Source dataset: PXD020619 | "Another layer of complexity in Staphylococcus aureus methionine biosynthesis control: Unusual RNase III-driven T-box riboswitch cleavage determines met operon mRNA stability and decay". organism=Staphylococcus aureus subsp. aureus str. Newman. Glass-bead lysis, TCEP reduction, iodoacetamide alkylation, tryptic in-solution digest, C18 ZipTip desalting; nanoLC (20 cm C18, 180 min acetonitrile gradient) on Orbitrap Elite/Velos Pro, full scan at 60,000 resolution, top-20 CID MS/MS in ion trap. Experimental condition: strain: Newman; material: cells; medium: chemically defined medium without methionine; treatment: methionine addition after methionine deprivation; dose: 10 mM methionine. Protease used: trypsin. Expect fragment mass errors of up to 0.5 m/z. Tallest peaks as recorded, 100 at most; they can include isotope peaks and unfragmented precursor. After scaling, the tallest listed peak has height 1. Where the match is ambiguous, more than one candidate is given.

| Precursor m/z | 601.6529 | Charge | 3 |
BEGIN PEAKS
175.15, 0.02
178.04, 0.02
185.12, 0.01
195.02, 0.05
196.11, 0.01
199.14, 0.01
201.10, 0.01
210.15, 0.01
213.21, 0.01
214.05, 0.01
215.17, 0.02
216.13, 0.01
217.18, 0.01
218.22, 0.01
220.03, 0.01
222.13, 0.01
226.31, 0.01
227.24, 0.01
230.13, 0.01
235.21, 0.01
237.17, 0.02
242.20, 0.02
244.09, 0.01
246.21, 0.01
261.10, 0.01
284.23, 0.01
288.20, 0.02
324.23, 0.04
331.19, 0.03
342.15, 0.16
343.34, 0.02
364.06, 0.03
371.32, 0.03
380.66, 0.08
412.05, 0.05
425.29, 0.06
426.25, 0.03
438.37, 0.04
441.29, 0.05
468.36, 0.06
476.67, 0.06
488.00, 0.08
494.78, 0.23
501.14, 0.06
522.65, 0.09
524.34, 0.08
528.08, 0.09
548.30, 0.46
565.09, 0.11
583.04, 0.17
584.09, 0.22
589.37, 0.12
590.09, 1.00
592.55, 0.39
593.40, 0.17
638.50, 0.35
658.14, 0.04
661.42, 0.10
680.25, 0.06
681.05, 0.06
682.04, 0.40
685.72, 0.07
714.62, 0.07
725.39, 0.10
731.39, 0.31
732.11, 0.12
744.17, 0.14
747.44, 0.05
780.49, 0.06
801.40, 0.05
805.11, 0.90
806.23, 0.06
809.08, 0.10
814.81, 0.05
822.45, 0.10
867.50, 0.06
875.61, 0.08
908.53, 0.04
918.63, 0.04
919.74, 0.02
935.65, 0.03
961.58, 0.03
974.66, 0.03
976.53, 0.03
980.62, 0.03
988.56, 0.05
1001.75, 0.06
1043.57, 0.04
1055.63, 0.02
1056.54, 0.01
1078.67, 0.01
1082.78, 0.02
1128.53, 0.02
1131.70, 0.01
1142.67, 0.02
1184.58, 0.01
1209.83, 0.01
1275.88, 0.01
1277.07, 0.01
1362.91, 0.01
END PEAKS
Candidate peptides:
- GHFVSPGFVDVHVHLR, almost certain, 99%
Mods: none | Molecular formula: C84H123N25O20 | Mass error: -0.4 ppm | Share of listed intensity explained: 51% | Bond coverage: 13 of 15 | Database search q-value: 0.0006 | From protein: Dihydroorotase (pyrC, P65905) | Protein's organism: Staphylococcus aureus | Precursor neutral mass: 1801.937 Da
Fragment annotation:
mz,ion
175.15,y1
195.02,b2
324.23,b3-18
331.19,y5^2
342.15,b3
425.29,y3
438.37,y7^2
441.29,b4
488.00,y8^2
522.65,b10^2
524.34,y4
528.08,b5
583.04,y15^3
590.09,y10^2
638.50,y11^2
661.42,y5
682.04,y12^2
731.39,y13^2
805.11,y14^2
875.61,y7
974.66,y8
1043.57,b10
1142.67,b11